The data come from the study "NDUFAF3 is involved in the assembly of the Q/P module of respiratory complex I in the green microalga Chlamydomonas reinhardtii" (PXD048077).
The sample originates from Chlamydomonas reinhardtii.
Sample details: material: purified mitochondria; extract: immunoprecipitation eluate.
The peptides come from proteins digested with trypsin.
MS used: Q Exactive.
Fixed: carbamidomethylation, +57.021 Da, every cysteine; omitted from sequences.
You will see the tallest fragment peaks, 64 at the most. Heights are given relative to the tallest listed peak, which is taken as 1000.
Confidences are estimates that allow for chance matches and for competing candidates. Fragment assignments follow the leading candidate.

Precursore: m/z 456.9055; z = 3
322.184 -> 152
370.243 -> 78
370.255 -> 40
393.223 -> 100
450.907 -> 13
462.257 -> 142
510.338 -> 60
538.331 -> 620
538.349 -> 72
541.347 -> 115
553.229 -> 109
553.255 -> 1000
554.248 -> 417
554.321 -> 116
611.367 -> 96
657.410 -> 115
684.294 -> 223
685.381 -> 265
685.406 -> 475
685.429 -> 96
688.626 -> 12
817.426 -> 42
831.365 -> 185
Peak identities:
ion	m/z
y2	322.184
b4	370.243
y3	393.223
precursor-H2O 3+	450.907
a6	510.338
b6	538.331
y4	553.255
a7	657.410
y5	684.294
b7	685.406
y6	831.365
Candidate: KGIAPAFMCAFR
Confidence: 99%
Modified residues: only the fixed ones
Elemental formula: C62H97N17O14S2
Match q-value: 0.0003
Order not fixed by the main ion series: K1-A4, P5-A6, F11-R12